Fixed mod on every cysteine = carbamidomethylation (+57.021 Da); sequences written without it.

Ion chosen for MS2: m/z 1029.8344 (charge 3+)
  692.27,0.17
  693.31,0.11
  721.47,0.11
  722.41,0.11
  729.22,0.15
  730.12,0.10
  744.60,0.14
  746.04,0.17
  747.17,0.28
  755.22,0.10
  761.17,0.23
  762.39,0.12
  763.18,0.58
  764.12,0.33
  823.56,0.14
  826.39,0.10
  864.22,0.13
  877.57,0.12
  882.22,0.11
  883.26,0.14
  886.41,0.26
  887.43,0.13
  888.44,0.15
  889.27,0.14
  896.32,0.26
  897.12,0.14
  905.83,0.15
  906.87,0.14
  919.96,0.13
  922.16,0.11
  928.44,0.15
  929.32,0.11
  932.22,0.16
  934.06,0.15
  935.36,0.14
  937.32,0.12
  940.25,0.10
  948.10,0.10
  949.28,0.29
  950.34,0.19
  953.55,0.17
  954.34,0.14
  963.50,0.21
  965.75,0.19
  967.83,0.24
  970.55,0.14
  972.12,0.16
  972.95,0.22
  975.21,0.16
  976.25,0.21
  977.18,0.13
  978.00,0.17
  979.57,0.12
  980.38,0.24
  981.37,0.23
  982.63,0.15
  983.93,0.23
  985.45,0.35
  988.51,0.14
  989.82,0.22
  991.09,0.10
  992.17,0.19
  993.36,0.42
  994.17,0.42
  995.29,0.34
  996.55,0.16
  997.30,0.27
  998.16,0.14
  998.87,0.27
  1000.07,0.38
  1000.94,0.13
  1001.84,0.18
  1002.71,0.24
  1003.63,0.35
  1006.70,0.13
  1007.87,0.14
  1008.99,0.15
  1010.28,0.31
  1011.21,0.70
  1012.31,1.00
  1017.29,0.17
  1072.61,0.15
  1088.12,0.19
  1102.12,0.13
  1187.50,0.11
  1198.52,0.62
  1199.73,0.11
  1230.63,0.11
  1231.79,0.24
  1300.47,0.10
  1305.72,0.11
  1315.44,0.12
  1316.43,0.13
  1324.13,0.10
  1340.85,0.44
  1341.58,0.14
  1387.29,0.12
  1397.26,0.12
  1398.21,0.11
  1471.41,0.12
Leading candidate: no confident match

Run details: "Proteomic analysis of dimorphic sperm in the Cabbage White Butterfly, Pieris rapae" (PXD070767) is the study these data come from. The sample derives from Pieris rapae rapae. Sperm from ejaculatory duct separated by panning in PBS with protease inhibitor, pelleted; tryptic peptides on 50 cm PepMap C18, 240 min gradient, Orbitrap Fusion Lumos DDA positive mode, CID MS2; label-free quantification in Proteome Discoverer 2.4. Proteolytic enzyme: trypsin. The fragmentation method was CID, and the measurements were made on Orbitrap Fusion Lumos. Low-resolution MS/MS; allow 0.5 m/z on fragment masses.